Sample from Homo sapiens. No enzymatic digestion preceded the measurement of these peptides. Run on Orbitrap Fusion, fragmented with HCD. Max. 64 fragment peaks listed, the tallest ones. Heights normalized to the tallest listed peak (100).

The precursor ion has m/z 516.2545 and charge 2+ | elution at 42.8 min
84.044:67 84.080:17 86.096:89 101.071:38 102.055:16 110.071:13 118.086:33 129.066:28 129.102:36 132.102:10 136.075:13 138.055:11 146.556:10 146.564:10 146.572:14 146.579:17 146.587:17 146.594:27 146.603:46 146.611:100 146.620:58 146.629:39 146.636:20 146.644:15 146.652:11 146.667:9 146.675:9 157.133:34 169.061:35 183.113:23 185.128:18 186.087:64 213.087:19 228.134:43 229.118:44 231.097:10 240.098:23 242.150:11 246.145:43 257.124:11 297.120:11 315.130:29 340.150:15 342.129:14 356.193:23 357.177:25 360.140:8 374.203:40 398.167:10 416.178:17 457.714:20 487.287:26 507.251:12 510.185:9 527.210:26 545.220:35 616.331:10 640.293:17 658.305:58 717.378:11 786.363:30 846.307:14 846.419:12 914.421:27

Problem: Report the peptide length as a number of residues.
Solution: It contains 9 residues.

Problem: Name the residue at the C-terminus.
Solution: Valine [V].

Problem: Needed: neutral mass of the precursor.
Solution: First m/z − 1.00728, then × 2: 1030.494 Da.

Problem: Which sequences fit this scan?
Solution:
1. GQETEIQQV: 99%

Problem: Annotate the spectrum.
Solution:
118.086,y1
246.145,y2
374.203,y3
487.287,y4
616.331,y5
717.378,y6
846.419,y7
186.087,b2
315.130,b3
416.178,b4
545.220,b5
658.305,b6
786.363,b7
914.421,b8
228.134,y2-18
229.118,y2-17
356.193,y3-18
357.177,y3-17
169.061,b2-17
297.120,b3-18
398.167,b4-18
527.210,b5-18
640.293,b6-18
507.251,parent-18^2+
213.087,internal-ET-18
231.097,internal-ET
242.150,internal-IQ
257.124,internal-QQ
342.129,internal-ETE-18
360.140,internal-ETE
84.044,imm(E-18)
86.096,imm(L/I)
101.071,imm(Q)
102.055,imm(E)